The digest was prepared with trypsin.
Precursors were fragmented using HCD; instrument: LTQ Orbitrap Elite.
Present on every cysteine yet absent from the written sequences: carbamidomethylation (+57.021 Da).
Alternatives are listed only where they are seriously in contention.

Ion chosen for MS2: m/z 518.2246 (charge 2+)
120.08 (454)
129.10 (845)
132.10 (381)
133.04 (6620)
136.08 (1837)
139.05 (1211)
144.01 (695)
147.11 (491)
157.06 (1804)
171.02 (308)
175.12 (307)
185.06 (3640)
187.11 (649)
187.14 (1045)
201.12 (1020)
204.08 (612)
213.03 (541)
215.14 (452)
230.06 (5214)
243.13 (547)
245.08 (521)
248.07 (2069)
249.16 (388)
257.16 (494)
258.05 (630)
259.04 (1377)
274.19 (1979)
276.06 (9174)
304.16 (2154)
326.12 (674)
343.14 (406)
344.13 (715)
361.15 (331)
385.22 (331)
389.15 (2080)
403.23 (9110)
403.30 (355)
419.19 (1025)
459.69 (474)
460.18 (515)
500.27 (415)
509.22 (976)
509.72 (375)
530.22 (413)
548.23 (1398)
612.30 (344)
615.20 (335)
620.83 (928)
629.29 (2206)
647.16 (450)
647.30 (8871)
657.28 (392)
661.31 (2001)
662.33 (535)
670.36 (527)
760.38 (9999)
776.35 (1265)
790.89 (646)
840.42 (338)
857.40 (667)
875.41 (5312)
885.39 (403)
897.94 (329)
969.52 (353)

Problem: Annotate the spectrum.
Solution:
- y2+ +RV, 274.19
- y3+ +E, 403.23
- y5+ +ED, 647.30
- y6+ +L, 760.38
- y7+ +D, 875.41
- b2+ +CD, 276.06
- b3+ +L, 389.15
- b7++, 459.69
- y2-NH3+, 257.16
- y3-H2O+, 385.22
- y5-H2O+, 629.29
- y7-H2O+, 857.40
- b2-H2O+, 258.05
- b5-H2O+, 615.20
- a1+, 133.04
- a2+, 248.07
- a3+, 361.15
- prec-H2O++, 509.22
- prec-NH3++, 509.72
- int LE-CO, 215.14
- int LE, 243.13
- int ED, 245.08
- int EDER, 530.22
- b7++ M+1, 460.18

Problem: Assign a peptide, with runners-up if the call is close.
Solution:
* CDLEDERV: very strong

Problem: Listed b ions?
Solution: b2, b3 and b7.

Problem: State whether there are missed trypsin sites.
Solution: 1 altogether: after R7.

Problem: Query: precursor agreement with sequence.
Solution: From the calculated m/z, 518.2242, an error of +0.7 ppm follows.